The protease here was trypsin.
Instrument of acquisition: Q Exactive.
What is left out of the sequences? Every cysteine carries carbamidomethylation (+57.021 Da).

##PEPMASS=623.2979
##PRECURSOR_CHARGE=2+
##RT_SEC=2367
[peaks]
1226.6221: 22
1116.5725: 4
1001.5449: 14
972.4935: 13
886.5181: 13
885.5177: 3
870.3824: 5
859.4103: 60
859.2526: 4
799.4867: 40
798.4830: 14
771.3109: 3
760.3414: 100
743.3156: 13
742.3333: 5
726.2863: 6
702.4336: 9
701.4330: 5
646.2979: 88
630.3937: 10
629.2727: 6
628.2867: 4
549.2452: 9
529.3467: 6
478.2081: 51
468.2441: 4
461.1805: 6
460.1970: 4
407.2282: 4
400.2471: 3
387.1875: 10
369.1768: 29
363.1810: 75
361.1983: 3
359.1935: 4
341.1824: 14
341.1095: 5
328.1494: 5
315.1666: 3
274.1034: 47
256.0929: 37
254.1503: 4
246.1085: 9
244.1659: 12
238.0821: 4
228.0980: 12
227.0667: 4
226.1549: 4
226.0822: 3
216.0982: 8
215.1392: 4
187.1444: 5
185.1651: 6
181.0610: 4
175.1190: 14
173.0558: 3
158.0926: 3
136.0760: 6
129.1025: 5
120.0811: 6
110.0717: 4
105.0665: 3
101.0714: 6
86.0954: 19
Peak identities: y1 +R 175.1190 | y3 +GM 363.1810 | y4 +N[Deamidated] 478.2081 | y5 +A 549.2452 | y6 +P 646.2979 | y7 +N 760.3414 | y8 +V 859.4103 | y9 +L 972.4935 | b2 +DG 173.0558 | b3 +T 274.1034 | b4 +L 387.1875 | y1-NH3 158.0926 | y4-H2O 460.1970 | y4-NH3 461.1805 | y6-NH3 629.2727 | y7-NH3 743.3156 | b3-H2O 256.0929 | b4-H2O 369.1768 | b5-H2O 468.2441 | a3 246.1085 | a4 359.1935 | internal TL-CO 187.1444 | internal TL 215.1392 | L/I immonium 86.0954
Shortlist:
- DGTLVNPAN[Deamidated]GMR | 99%
Modifications: deamidation on N9
Formula: C50H84N16O19S
Theoretical neutral mass: 1244.5819 Da
Error: -0.6 ppm
Share of listed intensity explained: 67%
Bonds covered: 9 of 11
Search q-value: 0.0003
Observed mass: 1244.581 Da